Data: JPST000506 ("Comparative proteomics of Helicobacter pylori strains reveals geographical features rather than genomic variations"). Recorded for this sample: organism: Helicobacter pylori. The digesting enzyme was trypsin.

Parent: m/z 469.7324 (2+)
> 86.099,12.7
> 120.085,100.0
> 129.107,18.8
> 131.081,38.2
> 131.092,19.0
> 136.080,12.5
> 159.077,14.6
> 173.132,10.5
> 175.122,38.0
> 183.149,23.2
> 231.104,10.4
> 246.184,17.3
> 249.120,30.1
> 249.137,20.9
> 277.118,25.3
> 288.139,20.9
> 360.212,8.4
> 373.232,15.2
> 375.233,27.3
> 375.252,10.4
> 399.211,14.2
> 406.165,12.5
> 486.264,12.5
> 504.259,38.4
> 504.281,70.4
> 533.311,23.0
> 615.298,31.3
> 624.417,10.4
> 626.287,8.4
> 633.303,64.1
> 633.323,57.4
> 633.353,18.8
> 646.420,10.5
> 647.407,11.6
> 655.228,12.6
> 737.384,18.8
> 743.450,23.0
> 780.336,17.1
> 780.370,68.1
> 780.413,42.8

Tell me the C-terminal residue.
It is arginine (R).

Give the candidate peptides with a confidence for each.
SAFEESLR - near certain

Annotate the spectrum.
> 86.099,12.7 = imm(L/I)
> 120.085,100.0 = ?
> 129.107,18.8 = ?
> 131.081,38.2 = a2
> 131.092,19.0 = ?
> 136.080,12.5 = ?
> 159.077,14.6 = b2
> 173.132,10.5 = ?
> 175.122,38.0 = y1
> 183.149,23.2 = ?
> 231.104,10.4 = ?
> 246.184,17.3 = ?
> 249.120,30.1 = ?
> 249.137,20.9 = ?
> 277.118,25.3 = ?
> 288.139,20.9 = b3-18
> 360.212,8.4 = ?
> 373.232,15.2 = ?
> 375.233,27.3 = y3
> 375.252,10.4 = ?
> 399.211,14.2 = ?
> 406.165,12.5 = FEE internal
> 486.264,12.5 = y4-18
> 504.259,38.4 = ?
> 504.281,70.4 = y4
> 533.311,23.0 = ?
> 615.298,31.3 = ?
> 624.417,10.4 = ?
> 626.287,8.4 = ?
> 633.303,64.1 = ?
> 633.323,57.4 = y5
> 633.353,18.8 = ?
> 646.420,10.5 = ?
> 647.407,11.6 = ?
> 655.228,12.6 = ?
> 737.384,18.8 = ?
> 743.450,23.0 = ?
> 780.336,17.1 = ?
> 780.370,68.1 = ?
> 780.413,42.8 = ?

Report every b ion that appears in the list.
b2.

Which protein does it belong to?
Succinyldiaminopimelate transaminase (HG562_03775, A0AAE7PJJ4, Helicobacter pylori), residues 57 to 64 (other genes whose proteins hold it: 15).

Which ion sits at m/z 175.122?
You are looking at y1 at m/z 175.122, which corresponds to the last residue (R), charge 1+.